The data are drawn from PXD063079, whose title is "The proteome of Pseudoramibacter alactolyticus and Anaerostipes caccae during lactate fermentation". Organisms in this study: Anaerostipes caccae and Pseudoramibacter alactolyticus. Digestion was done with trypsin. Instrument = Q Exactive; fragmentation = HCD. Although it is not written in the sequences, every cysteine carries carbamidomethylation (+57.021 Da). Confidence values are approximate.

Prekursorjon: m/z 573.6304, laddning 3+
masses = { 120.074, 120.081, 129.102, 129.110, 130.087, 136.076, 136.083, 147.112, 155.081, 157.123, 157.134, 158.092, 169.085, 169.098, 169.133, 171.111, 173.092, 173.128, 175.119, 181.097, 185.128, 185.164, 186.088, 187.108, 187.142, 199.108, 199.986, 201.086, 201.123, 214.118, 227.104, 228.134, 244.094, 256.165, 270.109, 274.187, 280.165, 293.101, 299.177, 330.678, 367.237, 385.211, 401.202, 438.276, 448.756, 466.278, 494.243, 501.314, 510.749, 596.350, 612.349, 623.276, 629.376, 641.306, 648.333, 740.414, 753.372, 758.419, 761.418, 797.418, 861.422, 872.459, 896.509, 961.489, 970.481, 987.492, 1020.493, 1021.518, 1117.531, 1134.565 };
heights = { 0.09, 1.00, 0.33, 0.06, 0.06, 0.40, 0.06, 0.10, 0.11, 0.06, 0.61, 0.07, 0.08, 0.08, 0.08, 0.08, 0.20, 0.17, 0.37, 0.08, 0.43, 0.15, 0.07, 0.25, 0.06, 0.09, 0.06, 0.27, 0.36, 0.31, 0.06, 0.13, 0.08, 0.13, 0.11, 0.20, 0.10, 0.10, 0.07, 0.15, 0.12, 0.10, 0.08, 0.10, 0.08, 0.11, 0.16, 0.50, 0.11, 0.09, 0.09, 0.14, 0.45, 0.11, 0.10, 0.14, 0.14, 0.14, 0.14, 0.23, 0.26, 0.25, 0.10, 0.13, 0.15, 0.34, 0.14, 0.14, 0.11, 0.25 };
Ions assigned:
ion	m/z
F immonium	120.08
a2	157.13
y4	501.31
y5	629.38
b2	185.13
y1	175.12
SL internal	201.12
y8	987.49
AE internal	201.09
y9	1134.57
y7	872.46
y2	274.19
AE-CO internal	173.09
SL-CO internal	173.13
y8++	494.24
y6-H2O	740.41
y6	758.42
NI internal	228.13
b3	256.17
y9-NH3	1117.53
b4	385.21
y5-NH3	612.35
NE internal	244.09
LAES internal	401.20
y1-NH3	158.09
Best hit: ALAESLFDNEQNIVR
Confidence: confident
Modifications: none
Elemental formula: C74H119N21O26
Precursor error: +3.4 ppm
Protein's organism: Anaerostipes caccae